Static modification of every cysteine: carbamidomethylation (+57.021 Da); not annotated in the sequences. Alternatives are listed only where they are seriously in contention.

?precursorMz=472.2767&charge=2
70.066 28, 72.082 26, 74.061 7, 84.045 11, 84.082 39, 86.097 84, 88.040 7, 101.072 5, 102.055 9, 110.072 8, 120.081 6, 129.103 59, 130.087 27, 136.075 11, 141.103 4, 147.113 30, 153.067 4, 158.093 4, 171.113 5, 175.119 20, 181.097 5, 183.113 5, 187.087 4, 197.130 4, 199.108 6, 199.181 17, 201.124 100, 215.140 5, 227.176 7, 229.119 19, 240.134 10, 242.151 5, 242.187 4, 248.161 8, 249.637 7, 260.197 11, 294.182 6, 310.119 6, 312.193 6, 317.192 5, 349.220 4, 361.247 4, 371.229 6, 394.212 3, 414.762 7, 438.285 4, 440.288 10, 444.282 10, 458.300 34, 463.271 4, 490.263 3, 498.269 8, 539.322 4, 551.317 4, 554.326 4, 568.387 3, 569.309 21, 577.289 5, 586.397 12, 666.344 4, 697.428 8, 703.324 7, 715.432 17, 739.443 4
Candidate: DLEKPTLK
Chance of being right: 0.99
Modified residues: none | Matched intensity: 71% | Bond coverage: 7 of 7 | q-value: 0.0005 | Species: Gibberella zeae
Peak annotations: 70.066 imm(P), 74.061 imm(T), 84.045 imm(E-18), 84.082 imm(K-17), 86.097 imm(L/I), 88.040 a1, 102.055 imm(E), 129.103 y1-18, 130.087 y1-17, 147.113 y1, 171.113 internal PT-28, 181.097 internal PT-18, 197.130 internal TL-18, 199.108 internal PT, 201.124 a2, 215.140 internal TL, 229.119 b2, 242.187 y2-18, 260.197 y2, 294.182 internal PTL-18, 312.193 internal PTL, 349.220 y6-18^2+, 361.247 y3, 371.229 internal LEK, 414.762 y7^2+, 440.288 y4-18, 458.300 y4, 463.271 p-18^2+, 568.387 y5-18, 586.397 y5, 666.344 b6-18, 697.428 y6-18, 715.432 y6

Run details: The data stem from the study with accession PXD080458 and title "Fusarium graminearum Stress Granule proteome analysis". The sample originates from Fusarium graminearum. Experimental condition: extract: stress granule-enriched fraction. Peptides were generated by digestion with trypsin. The instrument used was Q Exactive.